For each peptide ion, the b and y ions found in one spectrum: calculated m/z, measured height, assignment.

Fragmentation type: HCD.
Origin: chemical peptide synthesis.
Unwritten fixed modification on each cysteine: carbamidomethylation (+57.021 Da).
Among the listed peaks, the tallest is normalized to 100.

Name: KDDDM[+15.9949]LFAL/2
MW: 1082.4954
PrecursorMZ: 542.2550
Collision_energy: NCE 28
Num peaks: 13
132.102 72 y1
203.139 81 y2
311.113 8 b5^2+
350.207 6 y3
359.156 2 b3
367.655 12 b6^2+
441.189 21 b7^2+
474.183 4 b4
476.708 7 b8^2+
621.218 30 b5
734.303 100 b6
881.371 95 b7
952.408 71 b8

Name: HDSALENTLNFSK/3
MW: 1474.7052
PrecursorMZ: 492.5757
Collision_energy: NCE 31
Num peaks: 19
147.113 22 y1
234.145 21 y2
253.093 22 b2
262.627 2 b5^2+
304.674 2 y5^2+
340.125 13 b3
381.213 23 y3
384.170 2 b7^2+
411.162 100 b4
434.693 7 b8^2+
495.256 55 y4
524.246 93 b5
608.340 44 y5
653.289 36 b6
709.388 24 y6
767.332 14 b7
823.431 26 y7
868.380 4 b8
952.473 4 y8

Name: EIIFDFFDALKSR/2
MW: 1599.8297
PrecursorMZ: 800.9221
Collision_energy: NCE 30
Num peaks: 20
175.119 6 y1
243.134 100 b2
262.151 14 y2
356.218 34 b3
390.246 12 y3
492.269 11 y8^2+
503.330 7 y4
549.783 13 y9^2+
574.367 29 y5
618.313 5 b5
623.317 47 y10^2+
679.859 54 y11^2+
689.394 26 y6
736.401 7 y12^2+
765.382 4 b6
836.462 42 y7
983.531 46 y8
1098.558 71 y9
1245.626 91 y10
1358.710 26 y11

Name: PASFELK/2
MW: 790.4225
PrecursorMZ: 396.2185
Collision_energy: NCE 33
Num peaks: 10
147.113 100 y1
169.097 48 b2
256.129 31 b3
260.197 96 y2
389.239 16 y3
403.198 11 b4
532.240 17 b5
536.308 14 y4
623.340 54 y5
694.377 79 y6

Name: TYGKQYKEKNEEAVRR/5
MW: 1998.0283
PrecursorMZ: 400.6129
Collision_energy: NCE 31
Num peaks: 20
175.119 50 y1
215.648 5 y3^2+
251.166 52 y4^2+
265.118 9 b2
315.688 41 y5^2+
331.220 2 y2
334.521 7 y8^3+
380.209 39 y6^2+
420.234 36 y10^3+
437.230 89 y7^2+
450.235 2 b4
474.588 45 y11^3+
501.278 89 y8^2+
517.274 30 y12^3+
559.973 18 y13^3+
565.799 100 y9^2+
578.980 77 y14^3+
629.847 45 y10^2+
711.378 34 y11^2+
775.408 18 y12^2+

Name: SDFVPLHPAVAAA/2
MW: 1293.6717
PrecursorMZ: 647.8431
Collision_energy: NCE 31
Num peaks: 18
161.092 15 y2
203.066 20 b2
232.129 4 y3
350.135 100 b3
423.745 3 y9^2+
449.203 12 b4
499.287 24 y6
546.256 2 b5
636.346 7 y7
749.430 1 y8
796.399 7 b7
846.483 89 y9
945.552 10 y10
964.489 3 b9
1063.557 7 b10
1092.620 2 y11
1134.594 10 b11
1205.631 1 b12

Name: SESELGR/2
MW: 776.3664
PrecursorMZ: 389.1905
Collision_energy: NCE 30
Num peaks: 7
175.119 12 y1
217.082 36 b2
232.140 14 y2
345.224 24 y3
474.267 11 y4
561.299 100 y5
690.342 2 y6

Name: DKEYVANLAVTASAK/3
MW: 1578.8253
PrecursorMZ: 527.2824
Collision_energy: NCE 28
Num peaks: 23
147.113 13 y1
218.150 2 y2
244.129 3 b2
288.671 1 y6^2+
305.182 4 y3
376.219 5 y4
380.732 1 y8^2+
410.695 4 b7^2+
467.237 5 b8^2+
477.267 22 y5
502.756 1 b9^2+
536.235 3 b4
576.335 36 y6
635.304 5 b5
647.372 32 y7
668.859 8 y13^2+
706.341 6 b6
732.906 100 y14^2+
760.456 4 y8
820.384 13 b7
874.499 2 y9
933.468 3 b8
1004.505 2 b9

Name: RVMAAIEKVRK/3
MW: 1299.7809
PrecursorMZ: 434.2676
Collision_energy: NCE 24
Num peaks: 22
147.113 9 y1
256.177 1 b2
265.149 4 b5^2+
265.692 15 y4^2+
303.214 5 y2
330.214 21 y5^2+
386.213 2 b7^2+
386.756 20 y6^2+
387.217 3 b3
402.282 38 y3
422.274 6 y7^2+
457.793 2 y8^2+
458.254 21 b4
499.794 4 b9^2+
523.313 4 y9^2+
529.292 100 b5
530.377 39 y4
572.847 3 y10^2+
577.845 10 b10^2+
642.376 39 b6
659.420 54 y5
771.418 24 b7

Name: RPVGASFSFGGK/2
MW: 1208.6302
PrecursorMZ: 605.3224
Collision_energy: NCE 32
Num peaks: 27
147.113 56 y1
204.134 66 y2
254.161 4 b2
261.156 100 y3
353.230 4 b3
358.198 3 b7^2+
401.714 9 b8^2+
408.224 41 y4
410.251 2 b4
475.248 2 b9^2+
481.288 7 b5
495.256 23 y5
503.759 6 b10^2+
527.272 5 y11^2+
532.270 1 b11^2+
568.320 14 b6
642.325 6 y6
715.389 26 b7
729.357 6 y7
800.394 3 y8
802.421 58 b8
857.415 11 y9
949.489 36 b9
956.484 4 y10
1006.510 46 b10
1053.536 22 y11
1063.532 41 b11